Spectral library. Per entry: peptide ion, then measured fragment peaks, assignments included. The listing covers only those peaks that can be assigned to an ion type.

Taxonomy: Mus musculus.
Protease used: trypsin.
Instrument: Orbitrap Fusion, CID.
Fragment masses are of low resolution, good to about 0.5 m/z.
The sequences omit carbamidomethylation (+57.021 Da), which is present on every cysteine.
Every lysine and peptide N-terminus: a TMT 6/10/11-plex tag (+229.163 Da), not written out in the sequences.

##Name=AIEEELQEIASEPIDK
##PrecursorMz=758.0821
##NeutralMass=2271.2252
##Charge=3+
m/z=678.7 i=1.000 annotation=b10^2
m/z=701.5 i=0.849 annotation=y4
m/z=643.1 i=0.623 annotation=b9^2
m/z=777.8 i=0.382 annotation=b12-H2O^2
m/z=586.5 i=0.311 annotation=b8^2
m/z=702.5 i=0.203 annotation=y4 13C
m/z=713.2 i=0.161 annotation=b11-H2O^2
m/z=722.2 i=0.149 annotation=b11^2
m/z=917.5 i=0.077 annotation=y6
m/z=830.4 i=0.074 annotation=y5
m/z=351.5 i=0.062 annotation=y4^2
m/z=1171.5 i=0.048 annotation=b8
m/z=491.4 i=0.044 annotation=y2
m/z=683.5 i=0.043 annotation=y4-H2O
m/z=376.4 i=0.038 annotation=y1
m/z=988.4 i=0.031 annotation=y7
m/z=914.4 i=0.029 annotation=b6
m/z=1172.5 i=0.023 annotation=b8 13C
m/z=786.3 i=0.023 annotation=b12^2
m/z=831.5 i=0.018 annotation=y5 13C
m/z=684.5 i=0.017 annotation=y4-H2O 13C
m/z=989.5 i=0.017 annotation=y7 13C
m/z=492.3 i=0.012 annotation=y2 13C
m/z=915.4 i=0.010 annotation=b6 13C
Est. probability: 99%

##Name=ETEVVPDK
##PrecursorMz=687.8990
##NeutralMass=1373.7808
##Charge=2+
m/z=376.4 i=1.000 annotation=y1
m/z=588.4 i=0.916 annotation=y3
m/z=787.4 i=0.867 annotation=b5
m/z=999.5 i=0.555 annotation=b7
m/z=679.1 i=0.259 annotation=p-H2O^2
m/z=1000.5 i=0.248 annotation=b7 13C
m/z=788.5 i=0.184 annotation=b5 13C
m/z=359.3 i=0.175 annotation=b1
m/z=786.4 i=0.166 annotation=y5
m/z=1016.5 i=0.138 annotation=y7
m/z=660.5 i=0.116 annotation=a4
m/z=377.5 i=0.104 annotation=y1 13C
m/z=460.4 i=0.070 annotation=b2
m/z=331.4 i=0.069 annotation=a1
m/z=915.5 i=0.051 annotation=y6
m/z=491.4 i=0.045 annotation=y2
m/z=759.4 i=0.044 annotation=a5
m/z=669.3 i=0.037 annotation=y4-H2O
m/z=561.3 i=0.037 annotation=a3
m/z=360.2 i=0.025 annotation=b1 13C
m/z=916.5 i=0.023 annotation=y6 13C
m/z=474.4 i=0.023 annotation=y2-NH3
m/z=432.3 i=0.021 annotation=a2
m/z=492.4 i=0.010 annotation=y2 13C
Est. probability: 95%

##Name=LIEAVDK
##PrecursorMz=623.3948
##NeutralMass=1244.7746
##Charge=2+
m/z=376.5 i=1.000 annotation=y1
m/z=870.5 i=0.694 annotation=b6
m/z=585.5 i=0.427 annotation=b3
m/z=903.5 i=0.411 annotation=y6
m/z=343.5 i=0.366 annotation=b1
m/z=790.5 i=0.353 annotation=y5
m/z=661.5 i=0.344 annotation=y4
m/z=456.5 i=0.276 annotation=b2
m/z=871.6 i=0.270 annotation=b6 13C
m/z=656.4 i=0.222 annotation=b4
m/z=614.5 i=0.211 annotation=p-H2O^2
m/z=491.4 i=0.208 annotation=y2
m/z=590.5 i=0.197 annotation=y3
m/z=755.5 i=0.165 annotation=b5
m/z=904.6 i=0.155 annotation=y6 13C
m/z=315.5 i=0.136 annotation=a1
m/z=377.5 i=0.118 annotation=y1 13C
m/z=791.7 i=0.109 annotation=y5 13C
m/z=586.6 i=0.099 annotation=b3 13C
m/z=772.5 i=0.077 annotation=y5-H2O
m/z=756.6 i=0.076 annotation=b5 13C
m/z=662.5 i=0.072 annotation=y4 13C
m/z=428.5 i=0.068 annotation=a2
m/z=557.5 i=0.060 annotation=a3
m/z=457.5 i=0.055 annotation=b2 13C
m/z=492.4 i=0.046 annotation=y2 13C
m/z=657.5 i=0.042 annotation=b4 13C
m/z=474.4 i=0.023 annotation=y2-NH3
Est. probability: 99%